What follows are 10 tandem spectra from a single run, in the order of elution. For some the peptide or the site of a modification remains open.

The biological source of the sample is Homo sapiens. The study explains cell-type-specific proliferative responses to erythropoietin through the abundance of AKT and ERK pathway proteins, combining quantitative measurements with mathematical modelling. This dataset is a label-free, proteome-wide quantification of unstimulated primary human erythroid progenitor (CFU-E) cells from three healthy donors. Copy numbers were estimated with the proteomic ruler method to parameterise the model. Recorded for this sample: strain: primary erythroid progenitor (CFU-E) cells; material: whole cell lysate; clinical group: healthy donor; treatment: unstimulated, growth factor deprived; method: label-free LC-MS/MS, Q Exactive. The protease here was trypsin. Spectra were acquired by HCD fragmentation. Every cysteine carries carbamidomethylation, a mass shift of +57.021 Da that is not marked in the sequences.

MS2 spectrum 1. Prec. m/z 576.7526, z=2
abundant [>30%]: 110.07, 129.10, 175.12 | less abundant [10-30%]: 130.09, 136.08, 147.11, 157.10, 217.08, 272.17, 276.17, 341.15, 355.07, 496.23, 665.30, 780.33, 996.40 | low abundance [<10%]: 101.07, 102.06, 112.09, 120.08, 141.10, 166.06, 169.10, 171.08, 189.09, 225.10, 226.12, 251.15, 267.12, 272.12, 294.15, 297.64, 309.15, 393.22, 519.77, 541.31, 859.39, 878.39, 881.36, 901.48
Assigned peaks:
| m/z | ion |
|---|---|
| 175.12 | y1 |
| 665.30 | y6 |
| 780.33 | y7 |
| 996.40 | y9 |
| 157.10 | b2 |
| 272.12 | b3 |
| 129.10 | a2 |
| 189.09 | N(deam)T-CO internal |
| 217.08 | N(deam)T internal |
| 112.09 | immonium R-NH3 |
Best hit: GVN(deam)TDSGSVCR
Confidence: confident, 99%
Measured neutral mass: 1151.491 Da

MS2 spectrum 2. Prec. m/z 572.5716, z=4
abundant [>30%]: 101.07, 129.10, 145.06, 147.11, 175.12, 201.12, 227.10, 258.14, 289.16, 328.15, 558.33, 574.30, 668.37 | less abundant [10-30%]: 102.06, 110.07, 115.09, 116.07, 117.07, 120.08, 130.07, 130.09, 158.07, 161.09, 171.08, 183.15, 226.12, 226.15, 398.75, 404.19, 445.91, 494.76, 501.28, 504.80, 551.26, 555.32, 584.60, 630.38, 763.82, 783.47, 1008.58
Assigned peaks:
| m/z | ion |
|---|---|
| 147.11 | y1 |
| 558.33 | y5 |
| 783.47 | y7 |
| 1008.58 | y9 |
| 504.80 | y9 2+ |
| 555.32 | y10 2+ |
| 668.37 | y12 2+ |
| 445.91 | y12 3+ |
| 129.10 | y1-H2O |
| 130.09 | y1-NH3 |
| 258.14 | y2-NH3 |
| 201.12 | a2 |
| 328.15 | PET internal |
| 101.07 | immonium Q |
| 102.06 | immonium E |
Best hit: DIKKEPIQPETPQPKPSVQK
Confidence: fairly confident, 90%
Measured neutral mass: 2286.257 Da

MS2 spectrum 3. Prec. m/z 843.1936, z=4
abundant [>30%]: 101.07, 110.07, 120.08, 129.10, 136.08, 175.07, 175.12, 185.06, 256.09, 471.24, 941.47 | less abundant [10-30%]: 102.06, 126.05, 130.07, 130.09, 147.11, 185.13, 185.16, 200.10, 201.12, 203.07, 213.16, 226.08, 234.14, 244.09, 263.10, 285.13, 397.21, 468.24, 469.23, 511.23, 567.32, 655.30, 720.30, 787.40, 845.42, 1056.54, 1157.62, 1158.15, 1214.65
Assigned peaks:
| m/z | ion |
|---|---|
| 147.11 | y1 |
| 234.14 | y2 |
| 397.21 | y3 |
| 468.24 | y4 |
| 567.32 | y5 |
| 787.40 | y7 |
| 941.47 | y9 |
| 471.24 | y9 2+ |
| 203.07 | b2 |
| 1157.62 | b21 2+ |
| 1214.65 | b22 2+ |
| 129.10 | y1-H2O |
| 130.09 | y1-NH3 |
| 185.06 | b2-H2O |
| 256.09 | b3-H2O |
| 175.07 | a2 |
| 185.16 | VI-CO internal |
| 200.10 | AQ internal |
| 213.16 | VI internal |
| 226.08 | EN-H2O internal |
| 244.09 | EN internal |
| 101.07 | immonium Q |
| 102.06 | immonium E |
| 136.08 | immonium Y |
Best hit: DSAQNSVIIVDKNGRLVYLVENPGGYVAYSK via the M+1 peak
Confidence: fairly confident, 85%
Measured neutral mass: 3368.745 Da (M+1 peak)

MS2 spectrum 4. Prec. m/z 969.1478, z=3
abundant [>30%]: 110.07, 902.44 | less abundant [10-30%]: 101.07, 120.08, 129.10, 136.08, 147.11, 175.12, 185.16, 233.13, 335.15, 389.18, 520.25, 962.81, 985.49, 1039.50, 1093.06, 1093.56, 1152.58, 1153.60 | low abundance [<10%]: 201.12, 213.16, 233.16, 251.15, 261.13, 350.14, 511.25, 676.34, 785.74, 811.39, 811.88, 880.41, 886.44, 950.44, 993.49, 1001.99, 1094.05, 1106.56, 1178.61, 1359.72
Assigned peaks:
| m/z | ion |
|---|---|
| 175.12 | y1 |
| 335.15 | y2 |
| 676.34 | y5 |
| 902.44 | y7 |
| 1039.50 | y8 |
| 520.25 | y8 2+ |
| 1152.58 | y9 |
| 985.49 | y16 2+ |
| 1093.06 | y18 2+ |
| 1001.99 | b18 2+ |
| 511.25 | y8-H2O 2+ |
| 811.39 | b15-H2O 2+ |
| 811.88 | b15-NH3 2+ |
| 962.81 | p-H2O 3+ |
| 185.16 | IV-CO internal |
| 201.12 | IS internal |
| 213.16 | IV internal |
| 251.15 | LH internal |
| 350.14 | SFD internal |
| 110.07 | immonium H |
| 120.08 | immonium F |
| 1093.56 | y18 2+ M+1 |
Best hit: EASFDGISKFEVNNTILHPEIVECR via the M+1 peak
Confidence: fairly confident, 90%
Measured neutral mass: 2904.422 Da (M+1 peak)

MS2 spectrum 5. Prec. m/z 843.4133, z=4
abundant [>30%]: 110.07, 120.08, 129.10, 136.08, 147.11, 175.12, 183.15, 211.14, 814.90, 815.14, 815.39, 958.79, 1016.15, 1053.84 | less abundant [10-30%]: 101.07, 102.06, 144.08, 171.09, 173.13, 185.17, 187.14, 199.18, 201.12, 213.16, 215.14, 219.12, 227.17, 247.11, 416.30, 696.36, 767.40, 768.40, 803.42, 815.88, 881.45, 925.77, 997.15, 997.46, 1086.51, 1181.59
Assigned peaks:
| m/z | ion |
|---|---|
| 175.12 | y1 |
| 416.30 | y3 |
| 925.77 | y23 3+ |
| 958.79 | y24 3+ |
| 997.15 | y25 3+ |
| 1016.15 | y26 3+ |
| 1053.84 | y27 3+ |
| 814.90 | y28 4+ |
| 211.14 | b2 |
| 1086.51 | b19 2+ |
| 183.15 | a2 |
| 219.12 | FA internal |
| 101.07 | immonium Q |
| 102.06 | immonium E |
| 120.08 | immonium F |
| 136.08 | immonium Y |
| 815.14 | y28 4+ M+1 |
| 815.39 | y28 4+ M+2 |
Best hit: LPIGDVATQYFADRDMFCAGRVPEEDLKR via the M+1 peak
Confidence: tentative, 60%
Next best: LPIGDVATQ(deam)YFADRDMFCAGRVPEEDLKR (doubtful, 30%)
The 1 Da shift has two readings: isotope or deamidation.
Measured neutral mass: 3369.624 Da (M+1 peak)

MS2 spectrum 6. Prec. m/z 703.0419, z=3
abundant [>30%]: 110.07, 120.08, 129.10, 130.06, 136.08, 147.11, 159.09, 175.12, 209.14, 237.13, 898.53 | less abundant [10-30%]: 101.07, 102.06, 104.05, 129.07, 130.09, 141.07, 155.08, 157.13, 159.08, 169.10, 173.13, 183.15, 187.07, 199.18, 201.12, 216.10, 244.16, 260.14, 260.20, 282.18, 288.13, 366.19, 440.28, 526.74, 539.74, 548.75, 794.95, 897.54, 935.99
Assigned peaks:
| m/z | ion |
|---|---|
| 147.11 | y1 |
| 260.20 | y2 |
| 935.99 | y17 2+ |
| 237.13 | b2 |
| 548.75 | b10 2+ |
| 129.10 | y1-H2O |
| 130.09 | y1-NH3 |
| 366.19 | b3-H2O |
| 539.74 | b10-H2O 2+ |
| 209.14 | a2 |
| 169.10 | PA internal |
| 282.18 | LPA internal |
| 102.06 | immonium E |
| 110.07 | immonium H |
| 120.08 | immonium F |
| 159.09 | immonium W |
Best hit: HVFWGSGSHTLPALLEN(deam)LK
Confidence: tentative, 55%
Next best: HVFWGSGSHTLPALLENLK via the M+1 peak (doubtful, 35%)
The 1 Da shift has two readings: isotope or deamidation.
Measured neutral mass: 2106.104 Da

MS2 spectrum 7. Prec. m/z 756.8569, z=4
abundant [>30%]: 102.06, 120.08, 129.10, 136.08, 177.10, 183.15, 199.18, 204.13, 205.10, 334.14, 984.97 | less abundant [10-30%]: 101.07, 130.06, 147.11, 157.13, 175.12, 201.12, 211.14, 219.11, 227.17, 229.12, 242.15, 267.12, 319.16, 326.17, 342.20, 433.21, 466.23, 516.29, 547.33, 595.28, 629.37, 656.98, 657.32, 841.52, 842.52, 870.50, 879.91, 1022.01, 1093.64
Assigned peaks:
| m/z | ion |
|---|---|
| 147.11 | y1 |
| 204.13 | y2 |
| 319.16 | y3 |
| 466.23 | y4 |
| 595.28 | y5 |
| 879.91 | y14 2+ |
| 984.97 | y16 2+ |
| 656.98 | y16 3+ |
| 205.10 | b2 |
| 334.14 | b3 |
| 433.21 | b4 |
| 129.10 | y1-H2O |
| 177.10 | a2 |
| 183.15 | PI-CO internal |
| 201.12 | EV-CO internal |
| 211.14 | PI internal |
| 229.12 | EV internal |
| 242.15 | QL internal |
| 326.17 | PID internal |
| 101.07 | immonium Q |
| 102.06 | immonium E |
| 120.08 | immonium F |
| 136.08 | immonium Y |
| 657.32 | y16 3+ M+1 |
Best hit: GFEVVYMTEPIDEYCVQQLKEFDGK
Confidence: tentative, 45%
Next best: GFEVIYMSEPIDEYCVQQLKEFDGK (tentative, 45%)
Different peptides fit this precursor.
Measured neutral mass: 3023.398 Da

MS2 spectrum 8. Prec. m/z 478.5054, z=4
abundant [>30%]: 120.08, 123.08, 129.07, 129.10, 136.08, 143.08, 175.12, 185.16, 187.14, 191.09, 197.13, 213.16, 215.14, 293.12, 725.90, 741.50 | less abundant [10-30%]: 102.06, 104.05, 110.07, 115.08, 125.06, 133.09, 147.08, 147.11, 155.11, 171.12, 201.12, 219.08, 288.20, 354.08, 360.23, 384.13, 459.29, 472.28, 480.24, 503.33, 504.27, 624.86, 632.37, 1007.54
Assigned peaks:
| m/z | ion |
|---|---|
| 147.11 | y1 |
| 503.33 | y4 |
| 632.37 | y5 |
| 1007.54 | y8 |
| 504.27 | y8 2+ |
| 624.86 | y10 2+ |
| 725.90 | y12 2+ |
| 129.10 | y1-H2O |
| 102.06 | a1 |
| 215.14 | a2 |
| 104.05 | immonium M |
| 120.08 | immonium F |
Best hit: EISMSDLKDFLESIRK
Confidence: fairly confident, 90%
Measured neutral mass: 1909.992 Da

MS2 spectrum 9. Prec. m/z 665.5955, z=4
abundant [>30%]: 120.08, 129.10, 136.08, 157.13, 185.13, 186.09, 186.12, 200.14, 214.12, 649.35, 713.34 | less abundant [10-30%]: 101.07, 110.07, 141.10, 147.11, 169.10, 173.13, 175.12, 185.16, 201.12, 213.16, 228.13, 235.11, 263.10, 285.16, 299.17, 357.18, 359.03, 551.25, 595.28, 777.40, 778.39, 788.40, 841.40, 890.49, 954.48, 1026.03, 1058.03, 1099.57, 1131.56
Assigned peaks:
| m/z | ion |
|---|---|
| 175.12 | y1 |
| 713.34 | y5 |
| 357.18 | y5 2+ |
| 841.40 | y6 |
| 954.48 | y7 |
| 1058.03 | y17 2+ |
| 1131.56 | y18 2+ |
| 185.13 | b2 |
| 299.17 | b3 |
| 649.35 | y5-CH4SO |
| 777.40 | y6-CH4SO |
| 1026.03 | y17-CH4SO 2+ |
| 1099.57 | y18-CH4SO 2+ |
| 157.13 | a2 |
| 186.09 | AN internal |
| 186.12 | NV-CO internal |
| 214.12 | NV internal |
| 285.16 | ANV internal |
| 101.07 | immonium Q |
| 110.07 | immonium H |
| 120.08 | immonium F |
| 136.08 | immonium Y |
Best hit: IANVFTNAFRYGHTLIQPFM(ox)FR
Confidence: fairly confident, 90%
Measured neutral mass: 2658.353 Da

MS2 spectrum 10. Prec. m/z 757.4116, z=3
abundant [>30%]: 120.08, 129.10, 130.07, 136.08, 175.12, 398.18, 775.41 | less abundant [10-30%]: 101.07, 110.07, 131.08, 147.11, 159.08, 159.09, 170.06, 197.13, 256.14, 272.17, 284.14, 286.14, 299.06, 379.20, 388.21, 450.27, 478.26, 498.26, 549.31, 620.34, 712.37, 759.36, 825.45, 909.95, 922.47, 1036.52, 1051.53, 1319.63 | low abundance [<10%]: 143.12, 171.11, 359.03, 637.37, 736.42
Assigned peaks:
| m/z | ion |
|---|---|
| 175.12 | y1 |
| 775.41 | y7 |
| 388.21 | y7 2+ |
| 922.47 | y8 |
| 1036.52 | y9 |
| 637.37 | b7 |
| 736.42 | b8 |
| 379.20 | b4-NH3 |
| 478.26 | b5-NH3 |
| 549.31 | b6-NH3 |
| 620.34 | b7-NH3 |
| 101.07 | a1 |
| 131.08 | SA-CO internal |
| 143.12 | IG-CO internal |
| 159.08 | SA internal |
| 171.11 | IG internal |
| 256.14 | PW-CO internal |
| 284.14 | PW internal |
| 398.18 | PWN internal |
| 120.08 | immonium F |
| 159.09 | immonium W |
Best hit: QPIGVAAVITPWNFPSAMITR via the M+1 peak
Confidence: fairly confident, 90%
Measured neutral mass: 2269.213 Da (M+1 peak)